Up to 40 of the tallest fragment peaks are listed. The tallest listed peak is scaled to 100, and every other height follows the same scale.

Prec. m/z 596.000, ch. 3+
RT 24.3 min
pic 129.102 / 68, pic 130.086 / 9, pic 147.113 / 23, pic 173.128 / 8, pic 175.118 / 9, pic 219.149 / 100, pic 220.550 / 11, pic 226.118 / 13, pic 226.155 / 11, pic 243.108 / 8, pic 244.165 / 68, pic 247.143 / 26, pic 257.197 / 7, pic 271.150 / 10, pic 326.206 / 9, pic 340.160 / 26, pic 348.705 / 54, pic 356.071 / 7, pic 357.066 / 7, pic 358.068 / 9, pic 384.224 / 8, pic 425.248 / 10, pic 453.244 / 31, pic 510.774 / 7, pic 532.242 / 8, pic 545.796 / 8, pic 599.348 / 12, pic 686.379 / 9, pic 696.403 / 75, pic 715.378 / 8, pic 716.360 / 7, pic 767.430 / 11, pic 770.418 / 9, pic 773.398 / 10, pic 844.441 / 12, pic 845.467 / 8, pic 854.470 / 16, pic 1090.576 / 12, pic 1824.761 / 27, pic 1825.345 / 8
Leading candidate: FVKKPASSSSAPQNIPK, probability 99%
Explained intensity: 77%
Cleavages seen: 8 of 16
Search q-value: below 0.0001
Source protein: Enhancer of mRNA-decapping protein 3 (EDC3, Q96F86)
Location: 103-119
Observed mass: 1784.978 Da
Stretches of unproven order: F1-V2, K3-S9, Q13-N14
Labelled peaks:
219.15	a2
696.40	y6
244.17	y2
129.10	y1-18
348.71	y6(2+)
453.24	internal PQNI
247.14	b2
340.16	internal PQN
147.11	y1
854.47	y8
226.12	internal PQ
599.35	y5
1090.58	b11
767.43	y7
226.16	y2-18
130.09	y1-17
770.42	y15(2+)
545.80	b11(2+)
384.22	y7(2+)
243.11	internal QN
715.38	b14(2+)
257.20	internal KK

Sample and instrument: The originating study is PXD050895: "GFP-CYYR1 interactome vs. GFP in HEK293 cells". The material is from Homo sapiens. Conditions of this sample: strain: HEK293; material: cell lysate; extract: GFP-Trap affinity pull-down. The digesting enzyme was trypsin. Mass spectrometer: Q Exactive HF-X. Fragmentation method: HCD.